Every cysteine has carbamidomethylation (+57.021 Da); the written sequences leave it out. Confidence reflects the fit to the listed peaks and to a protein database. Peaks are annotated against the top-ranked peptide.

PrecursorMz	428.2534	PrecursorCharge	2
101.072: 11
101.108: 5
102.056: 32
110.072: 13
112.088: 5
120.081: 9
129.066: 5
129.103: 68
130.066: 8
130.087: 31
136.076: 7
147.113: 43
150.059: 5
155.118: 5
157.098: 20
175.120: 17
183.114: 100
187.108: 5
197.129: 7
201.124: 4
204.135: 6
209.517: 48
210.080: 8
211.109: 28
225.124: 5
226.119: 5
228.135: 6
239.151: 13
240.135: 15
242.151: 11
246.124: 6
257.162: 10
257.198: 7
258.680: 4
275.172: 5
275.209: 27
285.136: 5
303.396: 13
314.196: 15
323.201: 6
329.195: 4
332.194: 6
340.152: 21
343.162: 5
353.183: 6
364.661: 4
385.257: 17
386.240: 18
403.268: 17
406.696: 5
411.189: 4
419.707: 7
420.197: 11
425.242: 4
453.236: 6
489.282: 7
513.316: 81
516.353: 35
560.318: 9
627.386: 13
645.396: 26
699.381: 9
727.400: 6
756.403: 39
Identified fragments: 101.072 imm Q, 101.108 imm K, 102.056 imm E, 129.103 y1-H2O, 130.087 y1-NH3, 147.113 y1, 183.114 a2, 211.109 b2, 257.198 y2-H2O, 258.680 y4++, 275.209 y2, 314.196 y5-H2O++, 323.201 y5++, 340.152 b3, 385.257 y3-H2O, 386.240 y3-NH3, 403.268 y3, 425.242 a4, 453.236 b4, 516.353 y4, 627.386 y5-H2O, 645.396 y5
Peptide matches:
* (-17.03)-QVELQKK: 99%
PTMs: cyclisation to pyroglutamate on the N-terminus
Chemical formula: C38H66N10O12
Theoretical neutral mass: 854.4862 Da
Precursor error: +7.1 ppm
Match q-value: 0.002
Organism: Drosophila melanogaster
Probable second peptide in the scan: VGADPQLR (2+, m/z 428.24): 157.098 b2, 175.120 y1, 228.135 b3, 343.162 b4, 513.316 y4, 699.381 y6, 756.403 y7

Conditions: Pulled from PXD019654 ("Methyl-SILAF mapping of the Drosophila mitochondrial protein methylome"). Sample organism: Drosophila melanogaster. Cleaved with trypsin. Ion dissociation was performed by HCD.